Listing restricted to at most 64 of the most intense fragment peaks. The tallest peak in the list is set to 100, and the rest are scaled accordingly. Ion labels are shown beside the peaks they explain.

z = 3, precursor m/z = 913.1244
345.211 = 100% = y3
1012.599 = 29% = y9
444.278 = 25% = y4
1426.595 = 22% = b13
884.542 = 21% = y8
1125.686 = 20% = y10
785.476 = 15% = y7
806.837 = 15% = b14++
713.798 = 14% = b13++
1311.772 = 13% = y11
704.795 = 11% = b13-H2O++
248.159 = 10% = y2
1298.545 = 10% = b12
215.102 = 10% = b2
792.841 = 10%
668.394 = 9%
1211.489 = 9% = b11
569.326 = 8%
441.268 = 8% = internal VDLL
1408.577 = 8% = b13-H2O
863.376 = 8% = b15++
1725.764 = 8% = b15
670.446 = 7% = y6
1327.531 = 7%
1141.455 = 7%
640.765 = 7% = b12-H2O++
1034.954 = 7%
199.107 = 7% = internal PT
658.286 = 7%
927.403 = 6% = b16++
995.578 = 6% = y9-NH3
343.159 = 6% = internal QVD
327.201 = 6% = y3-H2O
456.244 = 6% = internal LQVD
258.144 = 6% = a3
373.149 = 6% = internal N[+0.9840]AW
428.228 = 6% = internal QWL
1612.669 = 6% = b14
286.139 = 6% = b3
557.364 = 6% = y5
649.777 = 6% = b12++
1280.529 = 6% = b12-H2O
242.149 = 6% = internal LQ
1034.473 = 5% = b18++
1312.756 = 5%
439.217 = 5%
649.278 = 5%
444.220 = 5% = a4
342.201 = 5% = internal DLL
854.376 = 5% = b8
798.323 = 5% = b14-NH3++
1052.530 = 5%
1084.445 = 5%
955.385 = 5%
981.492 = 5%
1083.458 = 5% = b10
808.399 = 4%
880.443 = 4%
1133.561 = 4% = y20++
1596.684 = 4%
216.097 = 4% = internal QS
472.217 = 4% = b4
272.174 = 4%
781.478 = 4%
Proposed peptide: VN[+0.9840]AWTSGHNDQSQWLQVDLLVPTK, 98%
Mods: deamidation on N2
Matched intensity: 82%
Bonds covered: 17 of 23
Protein: EGF-like repeat and discoidin I-like domain-containing protein 3 (EDIL3, A0A8C0Q139)
Residues: 364-387
Protein's organism: Canis lupus
Precursor neutral mass: 2736.351 Da

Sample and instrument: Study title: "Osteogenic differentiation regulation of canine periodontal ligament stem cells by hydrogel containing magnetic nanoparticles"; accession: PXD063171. In terms of species, the sample is from Canis lupus lupus. The sample: material: periodontal ligament stem cells. Proteins were cut into peptides with trypsin. MS used: Q Exactive.